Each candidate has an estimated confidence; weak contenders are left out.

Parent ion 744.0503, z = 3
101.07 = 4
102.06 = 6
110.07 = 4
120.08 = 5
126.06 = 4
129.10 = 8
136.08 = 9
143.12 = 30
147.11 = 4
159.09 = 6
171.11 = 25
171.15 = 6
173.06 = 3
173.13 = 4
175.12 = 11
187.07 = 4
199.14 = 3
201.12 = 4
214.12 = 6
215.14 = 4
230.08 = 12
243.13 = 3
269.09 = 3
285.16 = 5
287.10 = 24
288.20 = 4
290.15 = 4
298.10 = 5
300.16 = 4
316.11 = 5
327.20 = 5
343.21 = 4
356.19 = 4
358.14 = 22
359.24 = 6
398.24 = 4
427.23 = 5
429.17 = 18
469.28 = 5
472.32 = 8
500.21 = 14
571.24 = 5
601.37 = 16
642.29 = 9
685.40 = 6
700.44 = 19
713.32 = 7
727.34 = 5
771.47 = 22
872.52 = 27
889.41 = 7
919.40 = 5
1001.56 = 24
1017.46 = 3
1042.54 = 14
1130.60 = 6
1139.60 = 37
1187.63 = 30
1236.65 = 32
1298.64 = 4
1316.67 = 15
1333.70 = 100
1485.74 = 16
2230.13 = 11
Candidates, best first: {"(fo)-SGGGAAAAAAALPPPPPISEEKDK": 0.90}
Modified residues: formylation on the N-terminus | Formula: C97H156N26O34 | Theoretical neutral mass: 2229.1277 Da | Precursor error: +0.6 ppm | Matched intensity: 49% | Bonds covered: 13 of 23 | From protein: Kinesin-like protein (Tb10.61.1750, Q388B7) | Residues: 366-389 | Stretches of unproven order: S1-G2, A11-L12, P16-D23
Ion assignments: 102.06: imm E; 129.10: y1-H2O; 147.11: y1; 173.06: b2; 173.13: int. IS-CO; 201.12: int. IS; 214.12: int. AAA; 230.08: b3; 269.09: b4-H2O; 285.16: int. AAAA; 287.10: b4; 327.20: int. AAAL; 358.14: b5; 429.17: b6; 500.21: b7; 642.29: b9; 713.32: b10; 1042.54: y9; 1139.60: y10; 1236.65: y11; 1316.67: y12-NH3; 1333.70: y12; 2230.13: parent

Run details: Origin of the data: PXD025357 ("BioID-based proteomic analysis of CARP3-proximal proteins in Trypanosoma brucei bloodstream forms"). The material is from Trypanosoma brucei. Protein cleavage by trypsin. Run on Q Exactive. Fragment m/z values are singly charged equivalents where a charge could be assigned, and as recorded otherwise.